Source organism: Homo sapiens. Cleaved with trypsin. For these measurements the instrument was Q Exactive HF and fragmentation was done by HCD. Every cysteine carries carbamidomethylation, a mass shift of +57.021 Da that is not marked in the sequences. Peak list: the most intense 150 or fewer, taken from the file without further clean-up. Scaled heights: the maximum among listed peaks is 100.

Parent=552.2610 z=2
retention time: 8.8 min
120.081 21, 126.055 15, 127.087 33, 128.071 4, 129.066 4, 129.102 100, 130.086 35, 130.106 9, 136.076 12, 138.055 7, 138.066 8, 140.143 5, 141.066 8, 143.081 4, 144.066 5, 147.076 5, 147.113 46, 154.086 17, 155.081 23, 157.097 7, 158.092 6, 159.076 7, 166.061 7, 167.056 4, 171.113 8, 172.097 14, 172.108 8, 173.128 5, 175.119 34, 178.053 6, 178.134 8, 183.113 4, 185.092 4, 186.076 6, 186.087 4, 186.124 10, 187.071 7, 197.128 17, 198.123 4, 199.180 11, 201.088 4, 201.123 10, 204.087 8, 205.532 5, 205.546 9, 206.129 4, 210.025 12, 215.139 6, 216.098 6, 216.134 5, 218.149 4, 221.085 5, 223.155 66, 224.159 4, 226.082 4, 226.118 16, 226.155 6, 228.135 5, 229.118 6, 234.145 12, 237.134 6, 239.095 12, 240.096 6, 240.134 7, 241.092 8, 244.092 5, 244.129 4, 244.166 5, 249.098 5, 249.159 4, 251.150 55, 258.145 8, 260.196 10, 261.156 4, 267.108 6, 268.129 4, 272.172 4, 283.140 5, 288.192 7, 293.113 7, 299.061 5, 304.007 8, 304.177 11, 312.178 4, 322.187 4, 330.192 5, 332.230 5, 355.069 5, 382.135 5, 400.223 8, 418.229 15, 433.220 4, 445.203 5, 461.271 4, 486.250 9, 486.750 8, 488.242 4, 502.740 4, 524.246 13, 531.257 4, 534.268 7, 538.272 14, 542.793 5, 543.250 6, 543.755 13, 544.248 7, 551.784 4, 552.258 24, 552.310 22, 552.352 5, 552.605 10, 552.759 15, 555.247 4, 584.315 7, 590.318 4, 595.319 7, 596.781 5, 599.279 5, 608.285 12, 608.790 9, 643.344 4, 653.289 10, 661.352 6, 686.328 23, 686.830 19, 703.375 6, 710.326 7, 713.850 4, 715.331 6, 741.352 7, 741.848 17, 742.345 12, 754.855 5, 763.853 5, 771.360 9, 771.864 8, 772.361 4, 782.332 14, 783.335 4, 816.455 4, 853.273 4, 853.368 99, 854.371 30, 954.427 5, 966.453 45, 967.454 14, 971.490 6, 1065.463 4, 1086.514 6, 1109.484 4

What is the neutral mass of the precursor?
First m/z − 1.00728, then × 2: 1102.507 Da.

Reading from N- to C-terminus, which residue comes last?
R, arginine.

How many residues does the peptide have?
A total of 9 residues.

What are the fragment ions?
175.12,y1 +R
524.25,y4 +YGE
653.29,y5 +E
782.33,y6 +E
853.37,y7 +A
966.45,y8 +L
251.15,b2 +HL
322.19,b3 +A
226.12,b4^2 +E
158.09,y1-NH3
304.18,b3-H2O
433.22,b4-H2O
223.16,a2
543.25,p-H2O^2
552.26,p^2
136.08,Imm-Y
224.16,a2 13C
783.34,y6 13C
854.37,y7 13C
967.45,y8 13C

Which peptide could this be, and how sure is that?
* HLAEEYGER, confident, 99%